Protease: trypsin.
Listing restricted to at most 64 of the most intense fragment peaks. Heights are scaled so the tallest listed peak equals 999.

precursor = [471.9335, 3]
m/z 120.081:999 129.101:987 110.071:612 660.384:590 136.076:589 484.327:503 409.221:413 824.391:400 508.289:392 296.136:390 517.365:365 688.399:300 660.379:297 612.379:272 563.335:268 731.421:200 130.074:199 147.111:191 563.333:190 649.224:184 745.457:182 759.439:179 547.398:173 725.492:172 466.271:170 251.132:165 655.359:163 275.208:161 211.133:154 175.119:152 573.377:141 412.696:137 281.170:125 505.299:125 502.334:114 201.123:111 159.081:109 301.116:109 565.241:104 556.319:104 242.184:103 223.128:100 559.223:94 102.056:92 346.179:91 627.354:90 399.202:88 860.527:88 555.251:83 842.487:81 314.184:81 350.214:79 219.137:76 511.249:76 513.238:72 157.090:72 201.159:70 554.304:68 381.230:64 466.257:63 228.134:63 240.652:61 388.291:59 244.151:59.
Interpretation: SAHLVFADANIKK [confident]
PTMs: none
Molecular formula: C64H104N18O18
Calculated mass: 1412.7776 Da
Precursor error: +0.8 ppm
Explained intensity: 44%
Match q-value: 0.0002
Observed mass: 1412.779 Da
Order not shown by the fragments: S1-H3
Peaks accounted for: 147.111 -> y1 | 275.208 -> y2 | 388.291 -> y3 | 502.334 -> y4 | 573.377 -> y5 | 688.399 -> y6 | 759.439 -> y7 | 296.136 -> b3 | 409.221 -> b4 | 508.289 -> b5 | 655.359 -> b6 | 129.101 -> y1-H2O | 484.327 -> y4-H2O | 466.257 -> precursor-NH3 3+ | 301.116 -> internal DAN | 110.071 -> Imm-H | 120.081 -> Imm-F